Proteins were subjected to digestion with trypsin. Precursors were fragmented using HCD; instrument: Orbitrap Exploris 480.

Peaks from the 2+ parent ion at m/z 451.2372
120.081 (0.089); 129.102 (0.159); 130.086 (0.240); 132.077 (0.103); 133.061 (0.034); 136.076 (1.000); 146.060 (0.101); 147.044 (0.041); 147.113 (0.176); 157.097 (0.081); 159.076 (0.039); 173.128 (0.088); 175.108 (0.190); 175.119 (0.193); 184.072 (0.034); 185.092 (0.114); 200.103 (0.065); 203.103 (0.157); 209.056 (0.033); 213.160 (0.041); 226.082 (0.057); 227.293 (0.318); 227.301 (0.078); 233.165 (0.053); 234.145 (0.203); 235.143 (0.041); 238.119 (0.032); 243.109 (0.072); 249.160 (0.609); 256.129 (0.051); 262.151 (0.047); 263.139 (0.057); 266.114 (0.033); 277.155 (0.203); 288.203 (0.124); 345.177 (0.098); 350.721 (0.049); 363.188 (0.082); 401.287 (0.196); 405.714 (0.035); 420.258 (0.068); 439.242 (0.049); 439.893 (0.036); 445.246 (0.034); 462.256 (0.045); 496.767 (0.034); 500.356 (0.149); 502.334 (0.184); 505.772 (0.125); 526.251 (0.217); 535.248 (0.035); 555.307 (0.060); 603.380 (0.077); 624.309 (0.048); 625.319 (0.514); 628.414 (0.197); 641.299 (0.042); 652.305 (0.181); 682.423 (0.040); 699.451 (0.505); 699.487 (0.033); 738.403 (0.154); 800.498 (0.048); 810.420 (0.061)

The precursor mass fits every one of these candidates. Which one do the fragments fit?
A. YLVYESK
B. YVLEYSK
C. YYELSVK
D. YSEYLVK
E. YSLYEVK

The answer is A, YLVYESK. Tally of matched b and y ions: 7 for A, 5 for B, 2 for C, 2 for D and 2 for E.

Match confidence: 0.99
Ion assignments: 147.113 y1, 234.145 y2, 363.188 y3, 526.251 y4, 625.319 y5, 738.403 y6, 277.155 b2, 129.102 y1-H2O, 130.086 y1-NH3, 345.177 y3-H2O, 249.160 a2, 213.160 int LV, 235.143 int VY-CO, 263.139 int VY, 136.076 imm. Y